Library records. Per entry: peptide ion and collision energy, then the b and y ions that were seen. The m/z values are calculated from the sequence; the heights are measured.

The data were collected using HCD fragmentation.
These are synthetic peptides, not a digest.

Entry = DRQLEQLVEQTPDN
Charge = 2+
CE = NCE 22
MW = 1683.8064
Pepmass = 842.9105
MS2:
mz:133.061, relInt:1, ion:y1
mz:248.088, relInt:2, ion:y2
mz:272.135, relInt:1, ion:b2
mz:345.140, relInt:100, ion:y3
mz:400.194, relInt:1, ion:b3
mz:442.235, relInt:1, ion:b7²⁺
mz:446.188, relInt:27, ion:y4
mz:491.769, relInt:1, ion:b8²⁺
mz:513.278, relInt:3, ion:b4
mz:556.291, relInt:1, ion:b9²⁺
mz:574.247, relInt:8, ion:y5
mz:620.320, relInt:2, ion:b10²⁺
mz:642.321, relInt:7, ion:b5
mz:670.844, relInt:15, ion:b11²⁺
mz:703.289, relInt:16, ion:y6
mz:719.370, relInt:1, ion:b12²⁺
mz:770.379, relInt:6, ion:b6
mz:776.884, relInt:2, ion:b13²⁺
mz:802.358, relInt:5, ion:y7
mz:883.463, relInt:11, ion:b7
mz:915.442, relInt:3, ion:y8
mz:982.532, relInt:35, ion:b8
mz:1043.500, relInt:2, ion:y9
mz:1111.574, relInt:12, ion:b9
mz:1172.543, relInt:1, ion:y10
mz:1239.633, relInt:14, ion:b10
mz:1340.680, relInt:32, ion:b11

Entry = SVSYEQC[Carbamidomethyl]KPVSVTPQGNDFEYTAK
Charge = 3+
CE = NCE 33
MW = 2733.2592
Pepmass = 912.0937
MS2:
mz:147.113, relInt:15, ion:y1
mz:187.108, relInt:75, ion:b2
mz:218.150, relInt:23, ion:y2
mz:274.140, relInt:31, ion:b3
mz:319.198, relInt:32, ion:y3
mz:437.203, relInt:3, ion:b4
mz:482.261, relInt:35, ion:y4
mz:491.719, relInt:2, ion:b8²⁺
mz:540.245, relInt:3, ion:b9²⁺
mz:566.246, relInt:9, ion:b5
mz:586.765, relInt:4, ion:y10²⁺
mz:589.779, relInt:2, ion:b10²⁺
mz:611.304, relInt:19, ion:y5
mz:633.295, relInt:2, ion:b11²⁺
mz:635.291, relInt:94, ion:y11²⁺
mz:685.815, relInt:12, ion:y12²⁺
mz:694.304, relInt:8, ion:b6
mz:733.353, relInt:3, ion:b13²⁺
mz:758.372, relInt:30, ion:y6
mz:854.335, relInt:8, ion:b7
mz:873.399, relInt:11, ion:y7
mz:940.973, relInt:3, ion:y17²⁺
mz:982.430, relInt:7, ion:b8
mz:987.442, relInt:9, ion:y8
mz:1044.463, relInt:57, ion:y9
mz:1062.489, relInt:2, ion:b19²⁺
mz:1079.483, relInt:7, ion:b9
mz:1149.539, relInt:2, ion:y20²⁺
mz:1172.522, relInt:13, ion:y10
mz:1178.551, relInt:10, ion:b10
mz:1265.583, relInt:6, ion:b11
mz:1269.575, relInt:100, ion:y11
mz:1274.587, relInt:3, ion:y22²⁺
mz:1364.651, relInt:5, ion:b12
mz:1370.622, relInt:16, ion:y12
mz:1465.699, relInt:5, ion:b13
mz:1469.691, relInt:2, ion:y13
mz:1556.723, relInt:5, ion:y14
mz:1752.844, relInt:5, ion:y16

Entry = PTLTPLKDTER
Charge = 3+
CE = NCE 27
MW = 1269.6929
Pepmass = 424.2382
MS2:
mz:175.119, relInt:11, ion:y1
mz:199.108, relInt:20, ion:b2
mz:260.622, relInt:1, ion:y4²⁺
mz:304.162, relInt:2, ion:y2
mz:312.192, relInt:8, ion:b3
mz:324.669, relInt:14, ion:y5²⁺
mz:381.211, relInt:2, ion:y6²⁺
mz:405.209, relInt:24, ion:y3
mz:413.239, relInt:31, ion:b4
mz:429.738, relInt:100, ion:y7²⁺
mz:433.753, relInt:3, ion:b8²⁺
mz:480.261, relInt:44, ion:y8²⁺
mz:510.292, relInt:13, ion:b5
mz:520.236, relInt:65, ion:y4
mz:536.803, relInt:26, ion:y9²⁺
mz:548.798, relInt:1, ion:b10²⁺
mz:587.327, relInt:90, ion:y10²⁺
mz:623.376, relInt:6, ion:b6
mz:648.331, relInt:37, ion:y5
mz:761.415, relInt:7, ion:y6
mz:858.468, relInt:36, ion:y7
mz:959.516, relInt:8, ion:y8

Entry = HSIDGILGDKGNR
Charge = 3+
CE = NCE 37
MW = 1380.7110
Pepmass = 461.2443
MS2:
mz:175.119, relInt:21, ion:y1
mz:225.098, relInt:34, ion:b2
mz:227.108, relInt:1, ion:b4²⁺
mz:237.643, relInt:7, ion:y4²⁺
mz:289.162, relInt:5, ion:y2
mz:295.156, relInt:6, ion:y5²⁺
mz:323.667, relInt:17, ion:y6²⁺
mz:338.182, relInt:7, ion:b3
mz:346.183, relInt:45, ion:y3
mz:380.209, relInt:15, ion:y7²⁺
mz:436.751, relInt:1, ion:y8²⁺
mz:453.209, relInt:10, ion:b4
mz:465.262, relInt:4, ion:y9²⁺
mz:474.278, relInt:100, ion:y4
mz:510.231, relInt:57, ion:b5
mz:522.775, relInt:3, ion:y10²⁺
mz:579.317, relInt:2, ion:y11²⁺
mz:589.305, relInt:18, ion:y5
mz:622.833, relInt:2, ion:y12²⁺
mz:623.315, relInt:29, ion:b6
mz:646.327, relInt:90, ion:y6
mz:759.411, relInt:47, ion:y7
mz:872.495, relInt:2, ion:y8
mz:929.516, relInt:10, ion:y9
mz:1044.543, relInt:12, ion:y10

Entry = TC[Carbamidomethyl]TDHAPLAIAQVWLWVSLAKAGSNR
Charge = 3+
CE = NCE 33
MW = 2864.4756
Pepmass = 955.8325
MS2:
mz:175.119, relInt:57, ion:y1
mz:452.254, relInt:18, ion:y9²⁺
mz:504.252, relInt:20, ion:y5
mz:540.761, relInt:27, ion:b10²⁺
mz:594.828, relInt:19, ion:y11²⁺
mz:615.219, relInt:17, ion:b5
mz:632.347, relInt:27, ion:y6
mz:640.309, relInt:44, ion:b12²⁺
mz:686.256, relInt:61, ion:b6
mz:689.843, relInt:24, ion:b13²⁺
mz:703.385, relInt:44, ion:y7
mz:903.501, relInt:91, ion:y9
mz:932.464, relInt:24, ion:b16²⁺
mz:967.430, relInt:40, ion:b9
mz:1002.569, relInt:63, ion:y10
mz:1080.514, relInt:40, ion:b10
mz:1151.551, relInt:23, ion:b11
mz:1188.648, relInt:100, ion:y11
mz:1301.732, relInt:43, ion:y12
mz:1302.706, relInt:23, ion:y24²⁺
mz:1378.678, relInt:37, ion:b13
mz:1487.812, relInt:22, ion:y13

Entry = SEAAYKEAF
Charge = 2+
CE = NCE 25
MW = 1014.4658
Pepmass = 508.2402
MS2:
mz:166.086, relInt:25, ion:y1
mz:217.082, relInt:87, ion:b2
mz:237.123, relInt:5, ion:y2
mz:288.119, relInt:31, ion:b3
mz:359.156, relInt:10, ion:b4
mz:364.684, relInt:1, ion:y6²⁺
mz:366.166, relInt:1, ion:y3
mz:390.182, relInt:1, ion:b7²⁺
mz:400.203, relInt:3, ion:y7²⁺
mz:425.701, relInt:1, ion:b8²⁺
mz:494.261, relInt:14, ion:y4
mz:522.219, relInt:3, ion:b5
mz:650.314, relInt:1, ion:b6
mz:657.324, relInt:37, ion:y5
mz:728.361, relInt:36, ion:y6
mz:779.357, relInt:8, ion:b7
mz:799.398, relInt:100, ion:y7
mz:850.394, relInt:20, ion:b8
mz:928.441, relInt:1, ion:y8

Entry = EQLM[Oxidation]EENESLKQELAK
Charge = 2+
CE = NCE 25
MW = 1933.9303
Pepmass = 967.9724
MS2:
mz:147.113, relInt:6, ion:y1
mz:218.150, relInt:43, ion:y2
mz:258.108, relInt:16, ion:b2
mz:331.234, relInt:36, ion:y3
mz:371.193, relInt:8, ion:b3
mz:460.277, relInt:16, ion:y4
mz:588.335, relInt:40, ion:y5
mz:716.430, relInt:23, ion:y6
mz:776.313, relInt:8, ion:b6
mz:782.880, relInt:36, ion:y13²⁺
mz:839.422, relInt:100, ion:y14²⁺
mz:890.356, relInt:13, ion:b7
mz:894.920, relInt:39, ion:b15²⁺
mz:903.451, relInt:36, ion:y15²⁺
mz:916.546, relInt:43, ion:y8
mz:1019.399, relInt:15, ion:b8
mz:1045.589, relInt:10, ion:y9
mz:1159.632, relInt:31, ion:y10
mz:1219.515, relInt:11, ion:b10
mz:1288.674, relInt:30, ion:y11
mz:1417.717, relInt:34, ion:y12
mz:1604.711, relInt:11, ion:b13

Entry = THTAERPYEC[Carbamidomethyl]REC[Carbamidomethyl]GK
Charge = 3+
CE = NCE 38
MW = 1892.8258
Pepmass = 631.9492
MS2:
mz:239.114, relInt:70, ion:b2
mz:677.803, relInt:8, ion:y10²⁺
mz:742.324, relInt:8, ion:y11²⁺
mz:777.843, relInt:34, ion:y12²⁺
mz:809.339, relInt:11, ion:y6
mz:828.367, relInt:100, ion:y13²⁺
mz:896.896, relInt:7, ion:y14²⁺
mz:1198.498, relInt:16, ion:y9

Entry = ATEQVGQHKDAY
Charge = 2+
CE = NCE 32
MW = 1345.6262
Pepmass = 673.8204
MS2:
mz:173.092, relInt:35, ion:b2
mz:182.081, relInt:28, ion:y1
mz:430.193, relInt:30, ion:b4
mz:496.240, relInt:30, ion:y4
mz:523.257, relInt:19, ion:y9²⁺
mz:547.765, relInt:30, ion:b10²⁺
mz:583.283, relInt:23, ion:b11²⁺
mz:633.299, relInt:41, ion:y5
mz:818.379, relInt:100, ion:y7
mz:917.448, relInt:55, ion:y8

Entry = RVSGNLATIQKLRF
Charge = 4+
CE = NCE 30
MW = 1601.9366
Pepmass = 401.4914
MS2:
mz:166.086, relInt:66, ion:y1
mz:256.177, relInt:27, ion:b2
mz:322.187, relInt:12, ion:y2
mz:343.209, relInt:26, ion:b3
mz:400.225, relInt:54, ion:b8²⁺
mz:400.230, relInt:54, ion:b4
mz:402.758, relInt:21, ion:y6²⁺
mz:435.271, relInt:27, ion:y3
mz:453.282, relInt:64, ion:y7²⁺
mz:488.801, relInt:55, ion:y8²⁺
mz:514.273, relInt:100, ion:b5
mz:545.343, relInt:8, ion:y9²⁺
mz:563.366, relInt:43, ion:y4
mz:627.357, relInt:12, ion:b6
mz:674.391, relInt:15, ion:y12²⁺
mz:691.425, relInt:82, ion:y5
mz:804.509, relInt:19, ion:y6
mz:905.557, relInt:6, ion:y7

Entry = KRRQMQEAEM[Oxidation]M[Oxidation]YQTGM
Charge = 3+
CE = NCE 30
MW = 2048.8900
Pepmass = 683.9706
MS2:
mz:150.058, relInt:88, ion:y1
mz:207.080, relInt:84, ion:y2
mz:308.127, relInt:62, ion:y3
mz:414.735, relInt:4, ion:b6²⁺
mz:479.256, relInt:15, ion:b7²⁺
mz:514.775, relInt:11, ion:b8²⁺
mz:579.296, relInt:49, ion:b9²⁺
mz:652.814, relInt:90, ion:b10²⁺
mz:726.331, relInt:91, ion:b11²⁺
mz:807.863, relInt:86, ion:b12²⁺
mz:871.892, relInt:100, ion:b13²⁺
mz:922.416, relInt:17, ion:b14²⁺
mz:950.927, relInt:26, ion:b15²⁺

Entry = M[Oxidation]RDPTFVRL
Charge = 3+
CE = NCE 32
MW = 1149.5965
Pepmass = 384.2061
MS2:
mz:132.102, relInt:5, ion:y1
mz:210.089, relInt:8, ion:b3²⁺
mz:267.674, relInt:3, ion:y4²⁺
mz:288.203, relInt:18, ion:y2
mz:304.144, relInt:3, ion:b2
mz:387.271, relInt:61, ion:y3
mz:419.171, relInt:58, ion:b3
mz:516.224, relInt:10, ion:b4
mz:534.340, relInt:100, ion:y4
mz:617.271, relInt:8, ion:b5
mz:635.388, relInt:12, ion:y5
mz:732.440, relInt:2, ion:y6